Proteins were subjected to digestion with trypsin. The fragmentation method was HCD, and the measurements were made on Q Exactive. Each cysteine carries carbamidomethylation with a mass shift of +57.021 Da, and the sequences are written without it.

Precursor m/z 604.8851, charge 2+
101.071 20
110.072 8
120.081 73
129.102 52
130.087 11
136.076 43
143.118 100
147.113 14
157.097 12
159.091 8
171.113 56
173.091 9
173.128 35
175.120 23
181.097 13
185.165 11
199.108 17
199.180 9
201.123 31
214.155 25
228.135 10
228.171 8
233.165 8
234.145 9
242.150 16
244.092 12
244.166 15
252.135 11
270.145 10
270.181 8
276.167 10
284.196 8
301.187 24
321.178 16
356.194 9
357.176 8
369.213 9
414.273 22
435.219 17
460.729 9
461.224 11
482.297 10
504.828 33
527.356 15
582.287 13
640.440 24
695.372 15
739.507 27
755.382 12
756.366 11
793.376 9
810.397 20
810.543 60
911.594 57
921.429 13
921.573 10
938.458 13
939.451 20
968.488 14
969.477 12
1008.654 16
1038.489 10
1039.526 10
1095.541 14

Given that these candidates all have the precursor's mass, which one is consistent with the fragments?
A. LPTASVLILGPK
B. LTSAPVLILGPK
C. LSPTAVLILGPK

(C)

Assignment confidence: secure, 99%
Peak assignments: 129.102 y1-H2O; 130.087 y1-NH3; 147.113 y1; 173.128 a2; 201.123 b2; 244.166 y2; 252.135 int. PTA-H2O; 270.145 int. PTA; 270.181 a3; 284.196 int. AVL; 301.187 y3; 357.176 int. SPTA; 369.213 int. PTAV; 414.273 y4; 482.297 int. PTAVL; 504.828 y10^2; 527.356 y5; 640.440 y6; 739.507 y7; 810.543 y8; 911.594 y9; 1008.654 y10